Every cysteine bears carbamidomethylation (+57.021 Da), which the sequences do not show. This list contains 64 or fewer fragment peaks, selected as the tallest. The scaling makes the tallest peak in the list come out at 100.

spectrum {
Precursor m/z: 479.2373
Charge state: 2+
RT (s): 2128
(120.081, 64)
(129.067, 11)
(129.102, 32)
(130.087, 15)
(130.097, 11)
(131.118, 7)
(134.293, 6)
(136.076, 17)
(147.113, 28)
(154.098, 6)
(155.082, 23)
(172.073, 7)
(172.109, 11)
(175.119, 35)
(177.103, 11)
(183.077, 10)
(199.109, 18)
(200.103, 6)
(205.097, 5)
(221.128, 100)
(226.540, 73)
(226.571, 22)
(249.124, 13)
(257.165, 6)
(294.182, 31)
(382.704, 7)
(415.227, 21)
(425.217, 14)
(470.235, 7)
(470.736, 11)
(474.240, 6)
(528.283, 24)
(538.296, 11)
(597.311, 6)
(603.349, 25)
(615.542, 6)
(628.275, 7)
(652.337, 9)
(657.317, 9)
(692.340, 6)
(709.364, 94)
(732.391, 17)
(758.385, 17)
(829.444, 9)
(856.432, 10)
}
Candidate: QATESFFK
Probability: 99%
Competing matches: none in contention
Elemental formula: C44H64N10O14 | Precursor mass error: -0.3 ppm | Intensity explained: 26% | Cleavages seen: 4 of 7 | From protein: UDP-N-acetylglucosamine diphosphorylase (FOMPIDRAFT_1150677, S8DVN1) | Observed mass: 956.460 Da
Labelled peaks:
| m/z | ion |
|---|---|
| 120.081 | imm. F |
| 129.102 | y1-H2O |
| 294.182 | y2 |
| 147.113 | y1 |
| 528.283 | y4 |
| 130.087 | y1-NH3 |
| 172.109 | a2 |
| 183.077 | b2-NH3 |
| 470.235 | parent-H2O(2+) |
| 200.103 | b2 |
Probably mixed in: TFGNIYSR/2 at m/z 479.24, with y1 175.119, b2 249.124, y3 425.217, y4 538.296, y6 709.364, y7 856.432

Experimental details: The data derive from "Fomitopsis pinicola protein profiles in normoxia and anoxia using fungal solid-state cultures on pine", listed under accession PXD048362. Biological source: Fomitopsis pinicola. Enzymatic digestion was performed using trypsin. Instrument: Orbitrap Exploris 480.